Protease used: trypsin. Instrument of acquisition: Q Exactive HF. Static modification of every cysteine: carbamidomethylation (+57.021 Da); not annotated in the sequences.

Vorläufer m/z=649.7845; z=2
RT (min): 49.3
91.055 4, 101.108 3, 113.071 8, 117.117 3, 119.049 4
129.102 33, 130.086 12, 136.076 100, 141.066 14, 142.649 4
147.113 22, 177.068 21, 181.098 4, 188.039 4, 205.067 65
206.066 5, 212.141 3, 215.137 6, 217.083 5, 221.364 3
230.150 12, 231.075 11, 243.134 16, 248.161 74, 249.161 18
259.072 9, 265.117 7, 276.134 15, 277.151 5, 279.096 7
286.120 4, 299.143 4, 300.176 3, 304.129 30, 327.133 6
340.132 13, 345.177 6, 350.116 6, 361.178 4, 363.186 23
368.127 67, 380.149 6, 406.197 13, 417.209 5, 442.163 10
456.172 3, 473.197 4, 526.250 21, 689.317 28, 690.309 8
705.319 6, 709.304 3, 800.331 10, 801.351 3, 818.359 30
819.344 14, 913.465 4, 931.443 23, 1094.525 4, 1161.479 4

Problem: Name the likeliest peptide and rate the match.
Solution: M[Oxidation]GYIEYYDTK 0.99

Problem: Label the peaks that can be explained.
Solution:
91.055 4 ?, 101.108 3 immonium K, 113.071 8 ?, 117.117 3 ?, 119.049 4 ?
129.102 33 y1-H2O, 130.086 12 y1-NH3, 136.076 100 immonium Y, 141.066 14 b2-CH4SO, 142.649 4 ?
147.113 22 y1, 177.068 21 a2, 181.098 4 ?, 188.039 4 ?, 205.067 65 b2
206.066 5 ?, 212.141 3 ?, 215.137 6 int. IE-CO, 217.083 5 int. DT, 221.364 3 ?
230.150 12 y2-H2O, 231.075 11 ?, 243.134 16 int. IE, 248.161 74 y2, 249.161 18 ?
259.072 9 ?, 265.117 7 ?, 276.134 15 ?, 277.151 5 ?, 279.096 7 int. YD
286.120 4 ?, 299.143 4 ?, 300.176 3 ?, 304.129 30 b3-CH4SO, 327.133 6 int. YY
340.132 13 a3, 345.177 6 y3-H2O, 350.116 6 b3-H2O, 361.178 4 ?, 363.186 23 y3
368.127 67 b3, 380.149 6 ?, 406.197 13 int. YIE, 417.209 5 ?, 442.163 10 int. YYD
456.172 3 ?, 473.197 4 ?, 526.250 21 y4, 689.317 28 y5, 690.309 8 ?
705.319 6 ?, 709.304 3 ?, 800.331 10 y6-H2O, 801.351 3 ?, 818.359 30 y6
819.344 14 ?, 913.465 4 ?, 931.443 23 y7, 1094.525 4 y8, 1161.479 4 ?

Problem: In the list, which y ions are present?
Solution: y1, y2, y3, y4, y5, y6, y7 and y8.

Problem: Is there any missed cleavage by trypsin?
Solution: Missed sites: 0.

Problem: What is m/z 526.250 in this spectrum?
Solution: Identity of m/z 526.250: y4 - the last 4 residues (YDTK), charge 1+.